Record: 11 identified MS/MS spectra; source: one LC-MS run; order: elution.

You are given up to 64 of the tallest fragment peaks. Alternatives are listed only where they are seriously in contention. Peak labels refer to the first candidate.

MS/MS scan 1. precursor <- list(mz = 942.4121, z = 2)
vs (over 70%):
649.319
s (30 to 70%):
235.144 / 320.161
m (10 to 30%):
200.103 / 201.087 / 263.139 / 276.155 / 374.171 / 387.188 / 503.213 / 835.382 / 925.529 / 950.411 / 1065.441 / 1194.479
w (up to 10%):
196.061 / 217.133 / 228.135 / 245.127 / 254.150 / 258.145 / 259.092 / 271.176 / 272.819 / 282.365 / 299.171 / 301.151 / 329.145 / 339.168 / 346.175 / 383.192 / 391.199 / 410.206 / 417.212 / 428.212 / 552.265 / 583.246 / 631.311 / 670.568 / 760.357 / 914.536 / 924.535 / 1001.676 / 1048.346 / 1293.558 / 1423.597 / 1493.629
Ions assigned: 200.103 (int(GAA)), 201.087 (int(AE)), 228.135 (int(VGA)), 235.144 (a2), 245.127 (b2-H2O), 258.145 (y2-H2O), 259.092 (int(EE)), 263.139 (b2), 276.155 (y2), 299.171 (int(VGAA)), 320.161 (b3), 329.145 (int(GAAE)), 374.171 (int(EPF)), 387.188 (y3-H2O), 391.199 (b4), 503.213 (int(EPFE)), 552.265 (y4), 631.311 (y5-H2O), 649.319 (y5), 760.357 (y6-H2O), 835.382 (y7), 950.411 (y8), 1065.441 (y9), 1194.479 (y10), 1293.558 (y11), 1493.629 (y13)
Interpretation: YVGAAEVEDDGEPFEEK
Confidence in the match: 99%
Other possibilities: none in contention

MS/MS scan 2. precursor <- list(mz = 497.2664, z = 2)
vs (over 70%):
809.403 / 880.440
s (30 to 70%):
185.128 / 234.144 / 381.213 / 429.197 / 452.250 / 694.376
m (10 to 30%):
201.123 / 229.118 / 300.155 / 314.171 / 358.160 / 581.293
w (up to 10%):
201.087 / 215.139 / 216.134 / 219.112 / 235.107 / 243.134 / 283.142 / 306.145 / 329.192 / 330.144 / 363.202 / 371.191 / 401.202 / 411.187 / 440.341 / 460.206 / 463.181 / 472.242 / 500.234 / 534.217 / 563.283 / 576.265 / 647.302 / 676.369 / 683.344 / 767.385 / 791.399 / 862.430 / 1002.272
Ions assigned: 185.128 (b2), 201.087 (int(EA)), 201.123 (int(DL-CO)), 215.139 (int(LE-CO)), 216.134 (y2-H2O), 219.112 (int(AF)), 229.118 (int(DL)), 234.144 (y2), 235.107 (int(FS)), 243.134 (int(LE)), 300.155 (b3), 306.145 (int(AFS)), 314.171 (int(LEA)), 358.160 (int(DLE)), 363.202 (y3-H2O), 381.213 (y3), 429.197 (int(ADLE)), 452.250 (y4), 563.283 (y5-H2O), 581.293 (y5), 676.369 (y6-H2O), 694.376 (y6), 791.399 (y7-H2O), 809.403 (y7), 862.430 (y8-H2O), 880.440 (y8)
Interpretation: IADLEAFSK
Confidence in the match: 99%
Other possibilities: none in contention

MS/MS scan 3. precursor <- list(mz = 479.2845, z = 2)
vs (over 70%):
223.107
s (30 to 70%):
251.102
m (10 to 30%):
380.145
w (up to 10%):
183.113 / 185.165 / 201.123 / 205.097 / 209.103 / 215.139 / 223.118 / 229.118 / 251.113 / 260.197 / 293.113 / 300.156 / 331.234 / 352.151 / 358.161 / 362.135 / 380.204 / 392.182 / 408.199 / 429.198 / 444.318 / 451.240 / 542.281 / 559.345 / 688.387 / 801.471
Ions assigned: 260.197 (y2), 331.234 (y3), 444.318 (y4), 559.345 (y5), 688.387 (y6), 801.471 (y7)
Interpretation: GVIEDIALK
Confidence in the match: 90%
Other possibilities: none in contention

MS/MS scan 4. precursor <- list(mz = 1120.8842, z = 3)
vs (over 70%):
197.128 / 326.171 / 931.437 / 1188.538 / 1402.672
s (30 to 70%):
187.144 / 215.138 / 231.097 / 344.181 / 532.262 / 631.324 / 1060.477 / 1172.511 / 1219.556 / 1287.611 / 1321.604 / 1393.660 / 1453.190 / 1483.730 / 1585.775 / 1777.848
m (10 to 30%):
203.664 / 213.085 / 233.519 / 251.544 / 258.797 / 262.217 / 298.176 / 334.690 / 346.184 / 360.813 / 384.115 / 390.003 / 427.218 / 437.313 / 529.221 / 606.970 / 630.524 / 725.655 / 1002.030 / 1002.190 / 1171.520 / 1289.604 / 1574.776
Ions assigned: 187.144 (a2), 197.128 (b2-H2O), 213.085 (int(TE-H2O)), 215.138 (b2), 231.097 (int(TE)), 298.176 (int(TPV)), 326.171 (b3-H2O), 344.181 (b3), 346.184 (y3), 532.262 (y4), 631.324 (y5), 931.437 (y8), 1060.477 (y9), 1171.520 (y10-NH3), 1188.538 (y10), 1287.611 (y11), 1393.660 (y25-NH3++), 1483.730 (y13)
Interpretation: ITELTPTAYREEAVSDTPVVQEGNEVWNGR
Confidence in the match: 90%
Other possibilities: none in contention

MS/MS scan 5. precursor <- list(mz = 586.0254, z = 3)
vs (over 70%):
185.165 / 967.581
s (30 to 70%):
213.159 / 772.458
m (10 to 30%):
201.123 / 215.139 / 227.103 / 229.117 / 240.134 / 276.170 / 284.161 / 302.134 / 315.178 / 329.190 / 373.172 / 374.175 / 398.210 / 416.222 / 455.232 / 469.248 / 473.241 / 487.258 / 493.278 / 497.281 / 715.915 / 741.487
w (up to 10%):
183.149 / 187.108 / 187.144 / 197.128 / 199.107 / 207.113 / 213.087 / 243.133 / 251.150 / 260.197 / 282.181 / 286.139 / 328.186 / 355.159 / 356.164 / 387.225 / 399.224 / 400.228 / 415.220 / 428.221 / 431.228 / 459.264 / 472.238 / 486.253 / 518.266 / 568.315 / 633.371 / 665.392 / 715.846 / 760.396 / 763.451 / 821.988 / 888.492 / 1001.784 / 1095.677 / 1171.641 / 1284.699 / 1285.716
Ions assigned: 185.165 (a2), 187.144 (y3++), 197.128 (int(LT-H2O)), 199.107 (int(PE-CO)), 201.123 (int(SL)), 213.159 (b2), 215.139 (int(LT)), 227.103 (int(PE)), 260.197 (y2), 276.170 (int(FK)), 282.181 (int(PLA)), 665.392 (y12++), 715.915 (y13++), 741.487 (y7), 763.451 (y14-H2O++), 772.458 (y14++), 821.988 (y15++), 967.581 (y9), 1095.677 (y10)
Interpretation: IVLTSFKPEPLASLIK
Confidence in the match: 99%
Other possibilities: none in contention

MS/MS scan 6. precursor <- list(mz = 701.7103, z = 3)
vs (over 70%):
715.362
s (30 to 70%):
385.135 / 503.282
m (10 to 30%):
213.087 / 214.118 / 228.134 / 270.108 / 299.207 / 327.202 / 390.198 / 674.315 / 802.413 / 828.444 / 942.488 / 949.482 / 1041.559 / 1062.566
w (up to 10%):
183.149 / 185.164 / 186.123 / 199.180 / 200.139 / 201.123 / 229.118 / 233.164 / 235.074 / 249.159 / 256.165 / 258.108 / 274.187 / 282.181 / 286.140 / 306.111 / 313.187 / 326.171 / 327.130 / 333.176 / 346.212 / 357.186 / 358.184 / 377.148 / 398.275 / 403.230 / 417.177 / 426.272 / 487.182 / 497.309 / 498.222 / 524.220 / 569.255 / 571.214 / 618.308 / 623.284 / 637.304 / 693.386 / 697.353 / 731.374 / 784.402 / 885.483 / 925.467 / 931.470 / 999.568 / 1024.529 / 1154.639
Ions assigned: 186.123 (int(VN-CO)), 200.139 (a3), 201.123 (int(DI-CO)), 213.087 (int(PD)), 214.118 (int(VN)), 228.134 (b3), 229.118 (int(DI)), 235.074 (int(SM[Oxidation])), 256.165 (int(GVV)), 286.140 (int(DIG)), 299.207 (a4), 306.111 (int(ASM[Oxidation])), 313.187 (int(GGVV)), 326.171 (int(LPD)), 327.202 (b4), 333.176 (y3), 358.184 (y7++), 377.148 (int(ASM[Oxidation]A)), 390.198 (y4), 398.275 (a5), 426.272 (b5), 497.309 (b6), 503.282 (y5), 569.255 (int(PDIGGE)), 618.308 (y6), 697.353 (y7-H2O), 715.362 (y7), 731.374 (b8), 784.402 (b9-H2O), 802.413 (b9), 828.444 (y8), 885.483 (b10-CH4SO), 925.467 (y9-NH3), 931.470 (b10-H2O), 942.488 (y9), 949.482 (b10), 1024.529 (y10-NH3), 1041.559 (y10), 1062.566 (b11), 1154.639 (y11)
Interpretation: LGGVVASM[Oxidation]AFIVNLPDIGGEK
Confidence in the match: 99%
Other possibilities: none in contention

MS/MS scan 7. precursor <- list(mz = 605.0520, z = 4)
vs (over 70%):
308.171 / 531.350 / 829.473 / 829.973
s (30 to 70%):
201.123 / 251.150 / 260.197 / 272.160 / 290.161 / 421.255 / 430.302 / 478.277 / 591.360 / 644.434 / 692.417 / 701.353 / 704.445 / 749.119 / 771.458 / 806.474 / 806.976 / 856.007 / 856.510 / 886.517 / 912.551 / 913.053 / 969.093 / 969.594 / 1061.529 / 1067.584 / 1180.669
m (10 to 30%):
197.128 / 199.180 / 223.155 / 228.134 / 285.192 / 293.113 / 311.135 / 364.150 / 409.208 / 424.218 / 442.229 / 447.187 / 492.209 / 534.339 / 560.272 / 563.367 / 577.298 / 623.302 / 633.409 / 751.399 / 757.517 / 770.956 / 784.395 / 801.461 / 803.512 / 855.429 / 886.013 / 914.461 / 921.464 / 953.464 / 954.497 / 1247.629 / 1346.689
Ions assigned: 201.123 (b2), 409.208 (y3), 623.302 (y5), 701.353 (y18+++), 751.399 (y6), 914.461 (y7), 921.464 (y16-CH4SO++), 953.464 (y16++), 1061.529 (y8), 1247.629 (y10), 1346.689 (y11)
Interpretation: ISDPVM[Oxidation]FGHAVSVFYKDVFDK
Confidence in the match: 90%
Other possibilities: none in contention
Probable co-eluting peptide: AVGIHLIVATQRPSVDIITGIIK/4 at m/z 604.37, with 228.134 (b3), 260.197 (y2), 430.302 (y4), 478.277 (b5), 531.350 (y5), 591.360 (b6), 644.434 (y6), 704.445 (b7), 757.517 (y7), 803.512 (b8)

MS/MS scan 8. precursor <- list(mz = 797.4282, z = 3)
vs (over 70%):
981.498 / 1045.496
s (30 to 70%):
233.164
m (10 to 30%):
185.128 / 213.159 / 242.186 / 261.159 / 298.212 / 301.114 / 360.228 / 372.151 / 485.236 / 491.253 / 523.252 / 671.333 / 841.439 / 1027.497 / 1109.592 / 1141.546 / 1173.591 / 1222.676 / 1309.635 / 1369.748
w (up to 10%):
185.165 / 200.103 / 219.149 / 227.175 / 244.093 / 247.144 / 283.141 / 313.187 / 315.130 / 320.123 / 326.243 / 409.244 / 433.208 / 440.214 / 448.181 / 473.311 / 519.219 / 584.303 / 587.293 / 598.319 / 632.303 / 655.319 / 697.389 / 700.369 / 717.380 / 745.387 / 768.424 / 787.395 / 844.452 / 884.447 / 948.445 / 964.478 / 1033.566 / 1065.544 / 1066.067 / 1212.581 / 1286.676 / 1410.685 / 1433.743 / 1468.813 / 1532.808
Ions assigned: 233.164 (a2), 261.159 (b2), 298.212 (int(ALL)), 301.114 (int(GDQ)), 313.187 (int(QAL)), 315.130 (int(DQA)), 320.123 (int(FGD)), 326.243 (int(LLV)), 360.228 (int(LVF)), 372.151 (int(GDQA)), 433.208 (b4), 448.181 (int(FGDQ)), 473.311 (int(LLVF)), 491.253 (y9-CH4SO++), 523.252 (y9++), 632.303 (b6), 717.380 (y12++), 745.387 (b7), 787.395 (y7-CH4SO), 841.439 (b8-NH3), 884.447 (y8-CH4SO), 948.445 (y8), 981.498 (y9-CH4SO), 1045.496 (y9), 1109.592 (y10-CH4SO), 1173.591 (y10), 1222.676 (y11-CH4SO), 1286.676 (y11), 1369.748 (y12-CH4SO), 1433.743 (y12), 1468.813 (y13-CH4SO), 1532.808 (y13)
Interpretation: IFGDQALLVFLKPPSM[Oxidation]EELAR
Confidence in the match: 99%
Other possibilities: none in contention

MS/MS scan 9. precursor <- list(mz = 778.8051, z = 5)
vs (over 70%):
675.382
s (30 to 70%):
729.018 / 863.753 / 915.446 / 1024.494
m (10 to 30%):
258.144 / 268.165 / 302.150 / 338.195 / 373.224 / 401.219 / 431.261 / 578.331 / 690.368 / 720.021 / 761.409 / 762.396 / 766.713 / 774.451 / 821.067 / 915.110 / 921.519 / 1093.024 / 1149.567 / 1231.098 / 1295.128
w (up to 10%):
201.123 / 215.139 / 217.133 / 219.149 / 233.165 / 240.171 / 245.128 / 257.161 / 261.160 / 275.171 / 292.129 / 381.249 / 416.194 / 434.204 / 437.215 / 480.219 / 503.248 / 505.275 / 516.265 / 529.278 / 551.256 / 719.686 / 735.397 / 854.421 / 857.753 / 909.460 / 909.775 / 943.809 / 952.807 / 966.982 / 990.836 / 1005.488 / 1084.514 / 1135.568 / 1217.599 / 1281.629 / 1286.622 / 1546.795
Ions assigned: 201.123 (int(TV)), 215.139 (int(IT)), 217.133 (int(PF-CO)), 233.165 (int(LF-CO)), 245.128 (int(PF)), 257.161 (y2-H2O), 258.144 (y2-NH3), 261.160 (int(LF)), 268.165 (int(PGL)), 275.171 (y2), 292.129 (int(YQ)), 302.150 (int(PFG)), 338.195 (y6++), 381.249 (int(PGLL)), 401.219 (int(VPFG)), 431.261 (y4), 503.248 (b8++), 529.278 (int(PFGVQ)), 578.331 (y5), 675.382 (y6), 690.368 (b6), 729.018 (b18+++), 766.713 (b19+++), 774.451 (y7), 821.067 (b20+++), 863.753 (b21+++), 909.460 (b15++), 915.110 (b23+++), 915.446 (b23+++ isotope), 921.519 (y8), 952.807 (b24+++), 966.982 (b16++), 1005.488 (b8), 1024.494 (b17++), 1084.514 (b18-NH3++), 1093.024 (b18++), 1149.567 (b19++), 1231.098 (b20++), 1286.622 (b21-NH3++), 1295.128 (b21++), 1546.795 (b13)
Interpretation: RHLPADWEITVIDRDDDHIYQPGLLFVPFGVQK
Confidence in the match: 99%
Other possibilities: none in contention

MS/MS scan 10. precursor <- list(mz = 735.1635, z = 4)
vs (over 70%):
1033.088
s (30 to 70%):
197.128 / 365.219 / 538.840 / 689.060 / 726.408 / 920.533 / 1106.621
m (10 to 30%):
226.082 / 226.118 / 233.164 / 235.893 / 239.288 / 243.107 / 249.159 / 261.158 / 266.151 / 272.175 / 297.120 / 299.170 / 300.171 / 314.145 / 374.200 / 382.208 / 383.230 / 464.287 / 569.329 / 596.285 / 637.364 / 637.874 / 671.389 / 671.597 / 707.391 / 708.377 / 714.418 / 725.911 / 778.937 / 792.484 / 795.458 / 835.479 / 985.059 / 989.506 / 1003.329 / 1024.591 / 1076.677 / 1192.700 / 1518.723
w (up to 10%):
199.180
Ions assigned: 226.082 (b2-NH3), 226.118 (int(PQ)), 233.164 (int(IF-CO)), 243.107 (b2), 261.158 (int(IF)), 272.175 (int(LW-CO)), 297.120 (b3-NH3), 299.170 (int(NAL)), 300.171 (int(LW)), 314.145 (b3), 538.840 (y8++), 596.285 (b5-NH3), 689.060 (y17+++), 708.377 (b6-H2O), 714.418 (y11++), 778.937 (y12++), 835.479 (y13++), 920.533 (y15++), 1033.088 (y17++), 1076.677 (y8), 1106.621 (y18++)
Interpretation: QNALWIFPQGLIEHVDKRPLLFFR
Confidence in the match: 90%
Other possibilities: none in contention

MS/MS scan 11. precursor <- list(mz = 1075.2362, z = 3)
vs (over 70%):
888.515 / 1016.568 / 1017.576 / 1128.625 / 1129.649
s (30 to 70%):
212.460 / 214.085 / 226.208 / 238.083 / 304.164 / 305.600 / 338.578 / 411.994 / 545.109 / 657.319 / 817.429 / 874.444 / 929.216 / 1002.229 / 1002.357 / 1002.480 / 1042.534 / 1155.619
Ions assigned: 817.429 (b7), 874.444 (b8), 888.515 (y8), 1016.568 (y9), 1042.534 (b10), 1129.649 (y10), 1155.619 (b11)
Interpretation: VEGLRDFGPAISPFNSFM[Oxidation]LLQGLETLSLR
Confidence in the match: 90%
Other possibilities: none in contention

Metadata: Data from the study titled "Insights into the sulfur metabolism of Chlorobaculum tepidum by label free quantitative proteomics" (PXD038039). Origin (species): Chlorobaculum tepidum TLS. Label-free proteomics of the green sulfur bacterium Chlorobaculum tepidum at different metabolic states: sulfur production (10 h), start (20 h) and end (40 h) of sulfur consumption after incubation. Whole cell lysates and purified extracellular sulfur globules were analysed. Sample details: material: whole cell lysate; time: 20 hours post incubation. The protein sample was treated with trypsin for digestion. Note that fragmentation was by HCD.